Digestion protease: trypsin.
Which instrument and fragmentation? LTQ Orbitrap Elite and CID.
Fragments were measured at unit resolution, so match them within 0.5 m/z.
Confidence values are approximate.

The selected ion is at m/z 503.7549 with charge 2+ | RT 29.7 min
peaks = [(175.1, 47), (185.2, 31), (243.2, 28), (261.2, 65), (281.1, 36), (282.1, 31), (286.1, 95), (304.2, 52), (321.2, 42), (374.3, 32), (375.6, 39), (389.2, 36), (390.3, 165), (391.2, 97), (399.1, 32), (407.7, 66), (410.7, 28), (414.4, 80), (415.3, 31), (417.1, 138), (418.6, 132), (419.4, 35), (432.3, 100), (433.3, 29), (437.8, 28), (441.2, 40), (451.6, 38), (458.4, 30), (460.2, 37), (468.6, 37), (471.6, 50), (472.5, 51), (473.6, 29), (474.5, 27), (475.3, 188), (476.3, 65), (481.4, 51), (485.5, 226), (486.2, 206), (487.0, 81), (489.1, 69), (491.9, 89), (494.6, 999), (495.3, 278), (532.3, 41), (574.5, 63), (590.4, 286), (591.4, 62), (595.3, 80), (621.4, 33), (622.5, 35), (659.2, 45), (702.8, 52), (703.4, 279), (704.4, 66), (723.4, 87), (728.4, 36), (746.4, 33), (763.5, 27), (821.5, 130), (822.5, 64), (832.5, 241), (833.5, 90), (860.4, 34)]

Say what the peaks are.
494.6 is p-18^2, 590.4 is y5, 703.4 is y6, 832.5 is y7, 475.3 is y4, 417.1 is y7^2 or b4, 286.1 is b3-18, 833.5 is y7 iso1, 704.4 is y6 iso1, 476.3 is y4 iso1, 261.2 is y2, 591.4 is y5 iso1, 304.2 is b3, 175.1 is b2, 532.3 is b5, 728.4 is b7-18, 389.2 is a4, 860.4 is b8, 746.4 is b7, 374.3 is y3, 243.2 is y2-18

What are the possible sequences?
SSELDTINK
Chance of being right: 0.99
Could also be: none in contention

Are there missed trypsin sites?
No missed sites.

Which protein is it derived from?
Chromosome partition protein Smc (smc, A0AB74R098), residues 434 to 442.